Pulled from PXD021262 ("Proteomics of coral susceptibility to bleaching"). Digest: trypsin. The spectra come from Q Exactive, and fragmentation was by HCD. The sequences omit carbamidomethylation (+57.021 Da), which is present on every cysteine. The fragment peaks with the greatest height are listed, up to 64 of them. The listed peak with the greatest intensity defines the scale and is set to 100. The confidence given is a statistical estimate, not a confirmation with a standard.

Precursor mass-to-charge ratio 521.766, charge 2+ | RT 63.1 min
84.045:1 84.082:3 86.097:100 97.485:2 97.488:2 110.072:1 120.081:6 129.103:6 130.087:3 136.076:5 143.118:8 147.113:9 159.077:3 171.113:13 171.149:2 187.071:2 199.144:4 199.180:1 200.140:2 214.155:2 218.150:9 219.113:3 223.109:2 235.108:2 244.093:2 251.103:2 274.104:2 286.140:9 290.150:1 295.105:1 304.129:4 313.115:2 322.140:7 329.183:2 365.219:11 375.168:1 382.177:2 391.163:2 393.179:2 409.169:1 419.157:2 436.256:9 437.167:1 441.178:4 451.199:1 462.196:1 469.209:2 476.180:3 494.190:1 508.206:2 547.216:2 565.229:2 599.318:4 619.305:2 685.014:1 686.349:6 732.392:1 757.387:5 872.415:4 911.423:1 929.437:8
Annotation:
86.10 → immonium L/I
171.11 → b2
365.22 → y3
218.15 → y2
286.14 → b3
147.11 → y1
436.26 → y4
929.44 → y9
143.12 → a2
322.14 → internal ASY
129.10 → y1-H2O
120.08 → immonium F
686.35 → y6
136.08 → immonium Y
757.39 → y7
599.32 → y5
872.42 → y8
304.13 → internal ASY-H2O
84.08 → immonium K-NH3
159.08 → internal AS
219.11 → internal AF
130.09 → y1-NH3
244.09 → internal GDA
251.10 → internal SY
393.18 → internal ASYA
382.18 → internal YAF
187.07 → internal DA
223.11 → internal SY-CO
274.10 → internal DAS
200.14 → y2-H2O
235.11 → internal YA
469.21 → internal SYAF
290.15 → internal AFA
437.17 → internal DASY
911.42 → y9-H2O
Possible peptides:
1. LGDASYAFAK (confident, 99%)
Modifications: none
Elemental formula: C48H71N11O15
Theoretical neutral mass: 1041.5131 Da
Bonds covered: 9 of 9
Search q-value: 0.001
Residues whose order the peaks leave open: none